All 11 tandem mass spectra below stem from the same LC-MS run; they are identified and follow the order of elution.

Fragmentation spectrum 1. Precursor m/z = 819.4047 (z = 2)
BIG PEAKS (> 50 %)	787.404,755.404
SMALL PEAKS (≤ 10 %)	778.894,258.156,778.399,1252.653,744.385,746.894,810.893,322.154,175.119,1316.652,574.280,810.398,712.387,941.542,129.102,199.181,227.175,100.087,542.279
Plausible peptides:
1. LLAEKEREM(ox)AEM(ox)R	90%
Ions assigned:
  175.119 y1
  199.181 a2
  227.175 b2
  258.156 y2-CH4SO
  322.154 y2
  787.404 prec-CH4SO 2+
  810.398 prec-H2O 2+
  810.893 prec-NH3 2+
  1252.653 b11-CH4SO
  1316.652 b11

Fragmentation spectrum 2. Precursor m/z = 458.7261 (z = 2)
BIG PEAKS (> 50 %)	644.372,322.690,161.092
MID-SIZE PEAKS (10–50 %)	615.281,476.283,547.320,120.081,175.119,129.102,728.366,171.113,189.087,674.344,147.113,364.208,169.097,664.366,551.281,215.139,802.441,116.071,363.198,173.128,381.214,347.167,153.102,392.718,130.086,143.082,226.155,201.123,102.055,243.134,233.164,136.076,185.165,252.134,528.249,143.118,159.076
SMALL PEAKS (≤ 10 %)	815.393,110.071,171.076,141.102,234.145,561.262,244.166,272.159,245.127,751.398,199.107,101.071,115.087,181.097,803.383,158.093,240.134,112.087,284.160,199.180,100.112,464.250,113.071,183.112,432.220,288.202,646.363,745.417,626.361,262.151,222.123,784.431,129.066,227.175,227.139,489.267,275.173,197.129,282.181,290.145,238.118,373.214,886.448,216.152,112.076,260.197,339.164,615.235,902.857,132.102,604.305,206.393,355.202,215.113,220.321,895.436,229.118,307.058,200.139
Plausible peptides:
1. TSLSM(ox)FSK	99%
Ions assigned:
  120.081 Imm-F
  129.102 y1-H2O
  130.086 y1-NH3
  147.113 y1
  161.092 a2
  171.076 b2-H2O
  189.087 b2
  234.145 y2
  284.160 b3-H2O
  381.214 y3
  464.250 y4-CH4SO
  528.249 y4
  551.281 y5-CH4SO
  615.281 y5
  664.366 y6-CH4SO
  728.366 y6
  751.398 y7-CH4SO
  815.393 y7
Probably co-isolated: LGTPALTSR/2 at m/z 458.27, with b2 171.113, y1 175.119, y2 262.151, b3 272.159, y3 363.198, y4 476.283, y5 547.320, y6 644.372, y7 745.417, y8 802.441

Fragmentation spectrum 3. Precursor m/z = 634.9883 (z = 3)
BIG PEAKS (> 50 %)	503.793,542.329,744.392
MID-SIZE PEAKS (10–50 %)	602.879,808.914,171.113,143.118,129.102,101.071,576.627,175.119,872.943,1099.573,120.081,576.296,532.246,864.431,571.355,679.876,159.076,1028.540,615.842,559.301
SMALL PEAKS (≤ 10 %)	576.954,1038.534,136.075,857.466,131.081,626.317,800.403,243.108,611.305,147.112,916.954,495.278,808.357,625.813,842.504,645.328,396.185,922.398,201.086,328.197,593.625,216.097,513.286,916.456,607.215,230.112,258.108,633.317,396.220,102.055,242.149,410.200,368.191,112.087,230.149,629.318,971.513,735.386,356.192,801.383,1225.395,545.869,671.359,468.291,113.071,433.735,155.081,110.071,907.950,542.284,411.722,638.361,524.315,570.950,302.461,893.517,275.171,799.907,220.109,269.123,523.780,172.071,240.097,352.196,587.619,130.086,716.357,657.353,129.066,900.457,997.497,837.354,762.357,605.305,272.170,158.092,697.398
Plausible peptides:
1. ASQEEQIARKEEELSR	99%
Ions assigned:
  101.071 Imm-Q
  102.055 Imm-E
  112.087 Imm-R-NH3
  131.081 a2
  158.092 y1-NH3
  159.076 b2
  175.119 y1
  269.123 b3-H2O
  523.780 y8 2+
  559.301 y9 2+
  611.305 y15 3+
  615.842 y10 2+
  629.318 prec-NH3 3+
  633.317 y5
  671.359 y11-NH3 2+
  679.876 y11 2+
  735.386 y12-H2O 2+
  744.392 y12 2+
  762.357 y6
  799.907 y13-H2O 2+
  800.403 y13-NH3 2+
  808.914 y13 2+
  864.431 y14-NH3 2+
  872.943 y14 2+
  907.950 y15-NH3 2+
  916.456 y15 2+
  916.954 y15 2+ isotope
  1028.540 y8-H2O
  1099.573 y9-H2O

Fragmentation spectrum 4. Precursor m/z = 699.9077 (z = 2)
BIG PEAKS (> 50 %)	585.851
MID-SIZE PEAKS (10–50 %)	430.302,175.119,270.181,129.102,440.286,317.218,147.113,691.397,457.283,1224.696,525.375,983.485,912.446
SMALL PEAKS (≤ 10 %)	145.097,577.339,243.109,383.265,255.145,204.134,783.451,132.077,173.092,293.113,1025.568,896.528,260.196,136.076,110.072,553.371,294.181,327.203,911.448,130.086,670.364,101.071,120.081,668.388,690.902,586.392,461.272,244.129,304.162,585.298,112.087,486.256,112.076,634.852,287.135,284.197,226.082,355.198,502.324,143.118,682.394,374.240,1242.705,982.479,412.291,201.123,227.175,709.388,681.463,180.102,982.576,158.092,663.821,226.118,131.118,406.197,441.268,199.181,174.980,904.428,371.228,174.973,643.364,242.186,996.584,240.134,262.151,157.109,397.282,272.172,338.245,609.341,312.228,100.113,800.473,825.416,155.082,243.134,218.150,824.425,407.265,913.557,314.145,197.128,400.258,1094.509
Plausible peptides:
1. IDKELINRIER	99%
Ions assigned:
  112.087 Imm-R-NH3
  157.109 y1-H2O
  158.092 y1-NH3
  175.119 y1
  201.123 a2
  287.135 y2-NH3
  304.162 y2
  371.228 internal-KEL
  457.283 y7 2+
  486.256 b4
  577.339 y9-NH3 2+
  585.851 y9 2+
  634.852 y10-NH3 2+
  643.364 y10 2+
  670.364 y5-NH3
  690.902 prec-H2O 2+
  691.397 prec-NH3 2+
  783.451 y6-NH3
  800.473 y6
  896.528 y7-NH3
  913.557 y7
  982.576 b8
  1025.568 y8-NH3
  1224.696 b10
Probably co-isolated: TANQASDTFSGIGK/2 at m/z 698.84, with y1 147.113, b2 173.092, y2 204.134, y3 317.218, y4 374.240, y5 461.272, y7 709.388, y9 911.448, y10 982.479

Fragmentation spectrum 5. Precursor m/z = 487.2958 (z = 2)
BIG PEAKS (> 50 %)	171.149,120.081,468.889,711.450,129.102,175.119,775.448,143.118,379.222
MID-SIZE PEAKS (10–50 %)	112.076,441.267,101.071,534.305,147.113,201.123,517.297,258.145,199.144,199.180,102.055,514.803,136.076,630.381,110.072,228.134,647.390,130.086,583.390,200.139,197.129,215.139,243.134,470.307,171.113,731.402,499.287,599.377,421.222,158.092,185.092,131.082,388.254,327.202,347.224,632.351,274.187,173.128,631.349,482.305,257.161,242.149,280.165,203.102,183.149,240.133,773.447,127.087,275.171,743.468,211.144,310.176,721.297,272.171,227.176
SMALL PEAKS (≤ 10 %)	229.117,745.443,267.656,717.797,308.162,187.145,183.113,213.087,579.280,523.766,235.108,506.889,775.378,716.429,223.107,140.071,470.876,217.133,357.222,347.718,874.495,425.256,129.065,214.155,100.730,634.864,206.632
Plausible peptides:
1. VVQIIM(ox)VR	99%
Ions assigned:
  101.071 Imm-Q
  158.092 y1-NH3
  171.149 a2
  175.119 y1
  199.144 b2
  257.161 y2-NH3
  267.656 y4 2+
  274.187 y2
  310.176 b3-NH3
  327.202 b3
  357.222 y3-CH4SO
  421.222 y3
  470.307 y4-CH4SO
  534.305 y4
  583.390 y5-CH4SO
  647.390 y5
  711.450 y6-CH4SO
  775.448 y6

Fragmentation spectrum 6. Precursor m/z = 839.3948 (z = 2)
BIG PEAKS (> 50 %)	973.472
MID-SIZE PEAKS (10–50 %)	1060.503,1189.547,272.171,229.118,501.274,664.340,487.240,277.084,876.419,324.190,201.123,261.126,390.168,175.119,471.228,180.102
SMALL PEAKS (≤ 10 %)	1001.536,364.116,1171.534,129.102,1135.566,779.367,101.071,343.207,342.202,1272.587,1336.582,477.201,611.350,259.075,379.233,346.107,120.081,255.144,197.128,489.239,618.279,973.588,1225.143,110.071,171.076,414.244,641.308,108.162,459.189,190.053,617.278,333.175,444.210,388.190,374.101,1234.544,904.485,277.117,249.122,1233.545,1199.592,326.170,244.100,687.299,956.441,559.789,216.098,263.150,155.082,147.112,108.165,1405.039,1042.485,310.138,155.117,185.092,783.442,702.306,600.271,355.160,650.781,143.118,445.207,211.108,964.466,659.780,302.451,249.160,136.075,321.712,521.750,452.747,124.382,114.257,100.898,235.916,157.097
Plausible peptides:
1. EVLM(ox)ESPPDYSAAPR	99%
Ions assigned:
  136.075 Imm-Y
  157.097 internal-SP-CO
  175.119 y1
  185.092 internal-SP
  201.123 a2
  211.108 b2-H2O
  229.118 b2
  255.144 y2-NH3
  259.075 internal-M(ox)E-H2O
  261.126 internal-LM(ox)
  272.171 y2
  277.084 internal-M(ox)E
  310.138 internal-PPD
  324.190 b3-H2O
  342.202 b3
  343.207 y3
  346.107 internal-M(ox)ES-H2O
  364.116 internal-M(ox)ES
  390.168 internal-LM(ox)E
  414.244 y4
  471.228 b4-H2O
  477.201 internal-LM(ox)ES
  487.240 y9 2+
  489.239 b4
  501.274 y5
  521.750 y10-H2O 2+
  600.271 b5-H2O
  618.279 b5
  641.308 b6-CH4SO
  664.340 y6
  687.299 b6-H2O
  779.367 y7
  876.419 y8
  956.441 y9-NH3
  973.472 y9
  1042.485 y10-H2O
  1060.503 y10
  1171.534 y11-H2O
  1189.547 y11
  1272.587 y12-CH4SO
  1336.582 y12

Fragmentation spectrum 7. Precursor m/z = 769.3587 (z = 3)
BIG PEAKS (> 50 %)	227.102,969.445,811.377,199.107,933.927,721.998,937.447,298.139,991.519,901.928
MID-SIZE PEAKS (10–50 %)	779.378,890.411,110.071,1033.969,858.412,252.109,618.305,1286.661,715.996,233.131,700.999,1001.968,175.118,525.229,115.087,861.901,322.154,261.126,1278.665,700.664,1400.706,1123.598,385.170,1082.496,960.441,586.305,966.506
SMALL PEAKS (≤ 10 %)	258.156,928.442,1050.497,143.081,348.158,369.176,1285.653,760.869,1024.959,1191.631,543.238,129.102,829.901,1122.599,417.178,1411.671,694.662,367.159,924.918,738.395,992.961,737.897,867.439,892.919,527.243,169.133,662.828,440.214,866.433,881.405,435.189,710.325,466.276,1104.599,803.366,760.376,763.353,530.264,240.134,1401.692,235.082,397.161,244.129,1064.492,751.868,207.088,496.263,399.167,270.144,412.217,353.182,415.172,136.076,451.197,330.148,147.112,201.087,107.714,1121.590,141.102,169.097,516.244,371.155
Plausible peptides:
1. AAPEASGTPSSDAVSRLEEEM(ox)R	99%
Ions assigned:
  115.087 a2
  143.081 b2
  175.118 y1
  240.134 b3
  258.156 y2-CH4SO
  298.139 internal-APE
  322.154 y2
  369.176 b4
  385.170 internal-PEAS
  412.217 a5
  440.214 b5
  451.197 y3
  516.244 y4-CH4SO
  527.243 b6
  543.238 internal-PEASGT
  586.305 y10-CH4SO 2+
  618.305 y10 2+
  710.325 y12-H2O 2+
  721.998 y20 3+
  763.353 prec-H2O 3+
  779.378 y14-CH4SO 2+
  811.377 y14 2+
  829.901 y15-CH4SO 2+
  858.412 y16-CH4SO 2+
  861.901 y15 2+
  881.405 y16-H2O 2+
  890.411 y16 2+
  901.928 y17-CH4SO 2+
  924.918 y17-H2O 2+
  928.442 b19 2+
  933.927 y17 2+
  937.447 y18-CH4SO 2+
  969.445 y18 2+
  992.961 b20 2+
  1001.968 y19-CH4SO 2+
  1024.959 y19-H2O 2+
  1033.969 y19 2+
  1050.497 y20-CH4SO 2+
  1082.496 y20 2+

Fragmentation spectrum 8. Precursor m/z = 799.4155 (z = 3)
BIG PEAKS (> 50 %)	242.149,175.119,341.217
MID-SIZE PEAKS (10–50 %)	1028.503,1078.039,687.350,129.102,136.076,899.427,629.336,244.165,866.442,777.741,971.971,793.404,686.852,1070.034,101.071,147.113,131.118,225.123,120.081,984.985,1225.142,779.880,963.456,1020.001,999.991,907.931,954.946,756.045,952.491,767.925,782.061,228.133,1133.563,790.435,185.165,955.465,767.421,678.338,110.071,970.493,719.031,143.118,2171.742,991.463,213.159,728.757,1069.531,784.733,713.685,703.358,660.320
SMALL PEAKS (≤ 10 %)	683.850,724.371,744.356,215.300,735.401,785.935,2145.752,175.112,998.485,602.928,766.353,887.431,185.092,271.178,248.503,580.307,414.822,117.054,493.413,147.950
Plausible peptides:
1. IQVLQQQADDAEERAERLQR	90%
Ions assigned:
  101.071 Imm-Q
  175.119 y1
  185.165 internal-VL-CO
  213.159 internal-VL
  225.123 b2-NH3
  228.133 internal-QV
  242.149 b2
  341.217 b3
  629.336 y10 2+
  678.338 y11-NH3 2+
  686.852 y11 2+
  687.350 y11 2+ isotope
  719.031 y18 3+
  744.356 y12 2+
  779.880 y13 2+
  793.404 prec-H2O 3+
  899.427 y15-NH3 2+
  907.931 y15 2+
  963.456 y16-NH3 2+
  971.971 y16 2+
  1020.001 y17-NH3 2+
  1028.503 y17 2+
  1069.531 y18-NH3 2+
  1070.034 y18-NH3 2+ isotope
  1078.039 y18 2+
  1133.563 y19-NH3 2+

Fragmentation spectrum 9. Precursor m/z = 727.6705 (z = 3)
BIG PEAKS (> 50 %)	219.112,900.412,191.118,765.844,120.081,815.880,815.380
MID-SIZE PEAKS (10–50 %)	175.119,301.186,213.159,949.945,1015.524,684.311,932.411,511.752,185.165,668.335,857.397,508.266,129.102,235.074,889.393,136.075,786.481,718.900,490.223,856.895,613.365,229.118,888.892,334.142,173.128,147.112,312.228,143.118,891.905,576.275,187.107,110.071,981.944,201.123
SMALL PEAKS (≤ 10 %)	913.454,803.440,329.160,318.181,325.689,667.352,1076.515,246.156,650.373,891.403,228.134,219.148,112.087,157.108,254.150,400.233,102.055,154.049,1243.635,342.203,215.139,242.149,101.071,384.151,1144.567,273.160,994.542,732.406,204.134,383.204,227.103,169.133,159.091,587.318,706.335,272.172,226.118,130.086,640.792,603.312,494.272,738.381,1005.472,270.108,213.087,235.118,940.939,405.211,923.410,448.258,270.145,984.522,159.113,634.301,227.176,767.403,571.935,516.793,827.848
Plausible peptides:
1. AFVSM(ox)VYSEEGAEDRTFAR	99%
Ions assigned:
  102.055 Imm-E
  112.087 Imm-R-NH3
  120.081 Imm-F
  136.075 Imm-Y
  157.108 y1-H2O
  175.119 y1
  191.118 a2
  219.112 b2
  246.156 y2
  318.181 b3
  325.689 y5 2+
  334.142 internal-VSM(ox)
  383.204 y6 2+
  405.211 b4
  494.272 y4
  511.752 y9 2+
  576.275 y10 2+
  587.318 b6-CH4SO
  640.792 y11 2+
  650.373 y5
  684.311 y12 2+
  706.335 prec-CH4SO 3+
  765.844 y13 2+
  815.380 y14 2+
  815.880 y14 2+ isotope
  856.895 y15-CH4SO 2+
  857.397 y15-CH4SO 2+ isotope
  888.892 y15 2+
  889.393 y15 2+ isotope
  900.412 y16-CH4SO 2+
  923.410 y16-H2O 2+
  932.411 y16 2+
  949.945 y17-CH4SO 2+
  981.944 y17 2+
  1005.472 y9-NH3

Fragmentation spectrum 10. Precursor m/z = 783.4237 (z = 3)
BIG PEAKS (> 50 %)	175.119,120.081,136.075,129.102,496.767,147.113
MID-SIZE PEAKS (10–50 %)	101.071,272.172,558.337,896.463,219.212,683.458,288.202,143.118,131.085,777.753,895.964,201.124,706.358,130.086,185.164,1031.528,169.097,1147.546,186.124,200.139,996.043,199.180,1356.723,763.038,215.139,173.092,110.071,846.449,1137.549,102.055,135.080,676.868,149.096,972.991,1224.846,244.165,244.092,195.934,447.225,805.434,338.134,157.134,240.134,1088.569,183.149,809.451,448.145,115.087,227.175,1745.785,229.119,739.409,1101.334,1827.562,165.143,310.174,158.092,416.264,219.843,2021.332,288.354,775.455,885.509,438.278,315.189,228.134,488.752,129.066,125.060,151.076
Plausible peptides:
1. SNRVTVFPIGIGDRYDAAQLR	90%
Ions assigned:
  101.071 Imm-Q
  120.081 Imm-F
  136.075 Imm-Y
  158.092 y1-NH3
  175.119 y1
  228.134 internal-GIG
  288.202 y2
  416.264 y3
  496.767 y8 2+
  558.337 y5
  777.753 prec-NH3 3+
  846.449 y15 2+
  895.964 b16 2+
  896.463 b16 2+ isotope
  996.043 y18 2+
  1147.546 y10-NH3
  1356.723 b13

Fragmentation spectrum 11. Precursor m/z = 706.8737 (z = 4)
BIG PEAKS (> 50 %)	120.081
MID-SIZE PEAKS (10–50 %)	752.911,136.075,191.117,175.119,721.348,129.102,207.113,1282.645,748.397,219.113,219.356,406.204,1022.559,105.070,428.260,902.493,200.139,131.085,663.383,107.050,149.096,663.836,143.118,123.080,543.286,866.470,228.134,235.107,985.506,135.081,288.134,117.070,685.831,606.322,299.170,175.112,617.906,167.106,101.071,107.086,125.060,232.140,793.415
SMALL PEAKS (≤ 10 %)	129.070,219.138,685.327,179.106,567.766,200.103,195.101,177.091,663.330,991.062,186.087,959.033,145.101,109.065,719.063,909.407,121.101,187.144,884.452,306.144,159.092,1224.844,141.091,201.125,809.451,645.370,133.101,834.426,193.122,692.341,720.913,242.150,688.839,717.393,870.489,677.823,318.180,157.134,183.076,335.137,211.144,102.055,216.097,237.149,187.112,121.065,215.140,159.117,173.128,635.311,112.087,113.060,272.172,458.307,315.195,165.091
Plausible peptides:
1. FASFEAQGALANIAVDKANLEIM(ox)TKR	90%
Ions assigned:
  101.071 Imm-Q
  102.055 Imm-E
  112.087 Imm-R-NH3
  120.081 Imm-F
  175.119 y1
  191.117 a2
  219.113 b2
  242.150 internal-GAL
  288.134 b3-H2O
  299.170 internal-LAN
  306.144 b3
  717.393 y12 2+
  720.913 y13-CH4SO 2+
  748.397 y21 3+
  752.911 y13 2+
  793.415 y6
  809.451 y14 2+
  866.470 y15 2+
  909.407 b9
  1022.559 y19 2+

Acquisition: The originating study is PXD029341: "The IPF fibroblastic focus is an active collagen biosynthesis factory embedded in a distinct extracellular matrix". The sample was prepared from Homo sapiens. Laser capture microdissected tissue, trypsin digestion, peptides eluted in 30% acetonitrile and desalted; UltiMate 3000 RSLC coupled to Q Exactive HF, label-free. Sample conditions: material: lung tissue, laser capture microdissected; clinical group: non-fibrotic control. Protein digestion was performed with trypsin. The instrument in this experiment was Q Exactive HF; ions were fragmented by HCD.